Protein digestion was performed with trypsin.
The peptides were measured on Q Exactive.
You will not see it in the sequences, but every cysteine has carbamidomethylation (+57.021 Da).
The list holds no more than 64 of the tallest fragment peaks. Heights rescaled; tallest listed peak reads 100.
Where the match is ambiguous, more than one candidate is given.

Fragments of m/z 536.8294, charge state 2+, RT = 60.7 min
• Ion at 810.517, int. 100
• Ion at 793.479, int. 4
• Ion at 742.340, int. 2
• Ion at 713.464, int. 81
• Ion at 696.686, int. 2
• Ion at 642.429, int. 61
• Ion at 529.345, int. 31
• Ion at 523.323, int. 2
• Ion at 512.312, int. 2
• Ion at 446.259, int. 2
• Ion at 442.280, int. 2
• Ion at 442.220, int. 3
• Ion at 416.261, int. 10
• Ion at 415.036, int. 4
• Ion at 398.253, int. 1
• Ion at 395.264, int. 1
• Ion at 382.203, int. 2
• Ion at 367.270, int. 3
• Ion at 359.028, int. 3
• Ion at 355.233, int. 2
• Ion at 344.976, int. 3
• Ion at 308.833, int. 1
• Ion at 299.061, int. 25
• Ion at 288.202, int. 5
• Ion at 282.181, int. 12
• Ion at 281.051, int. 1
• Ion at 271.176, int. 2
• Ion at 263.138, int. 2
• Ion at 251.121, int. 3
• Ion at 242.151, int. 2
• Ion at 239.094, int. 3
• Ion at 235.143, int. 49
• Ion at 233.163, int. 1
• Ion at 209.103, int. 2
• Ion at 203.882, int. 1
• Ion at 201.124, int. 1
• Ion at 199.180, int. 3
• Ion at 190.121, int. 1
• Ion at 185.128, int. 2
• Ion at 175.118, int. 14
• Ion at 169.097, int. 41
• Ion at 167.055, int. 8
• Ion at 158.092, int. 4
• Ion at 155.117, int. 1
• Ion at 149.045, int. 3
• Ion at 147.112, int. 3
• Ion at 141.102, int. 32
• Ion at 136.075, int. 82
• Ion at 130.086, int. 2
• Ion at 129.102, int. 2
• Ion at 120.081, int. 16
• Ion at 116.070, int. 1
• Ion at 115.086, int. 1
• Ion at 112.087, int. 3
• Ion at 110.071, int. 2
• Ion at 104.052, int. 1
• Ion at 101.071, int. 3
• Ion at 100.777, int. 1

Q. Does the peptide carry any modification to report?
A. None.

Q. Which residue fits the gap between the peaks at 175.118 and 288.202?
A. The two peaks differ by 113.084; this matches leucine or isoleucine (L/I), residue mass 113.084.

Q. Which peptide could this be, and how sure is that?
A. YVPALLQLR
Confidence in the match: 99%

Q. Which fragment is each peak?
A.
y1: 175.118
y2: 288.202
y3: 416.261
y4: 529.345
y5: 642.429
y6: 713.464
y7: 810.517
b2: 263.138
y1-NH3: 158.092
y2-NH3: 271.176
y3-H2O: 398.253
a2: 235.143
int(PA-CO): 141.102
int(PA): 169.097
int(AL): 185.128
int(LQ): 242.151
int(PAL): 282.181
int(LLQ): 355.233
int(PALL): 395.264
int(PALLQ): 523.323
Q immonium: 101.071
R-NH3 immonium: 112.087
Y immonium: 136.075

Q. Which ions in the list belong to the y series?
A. y1, y2, y3, y4, y5, y6 and y7.

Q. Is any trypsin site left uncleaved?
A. Zero missed sites.

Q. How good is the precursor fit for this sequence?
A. The calculated value is m/z 536.8293, and the resulting error is +0.2 ppm.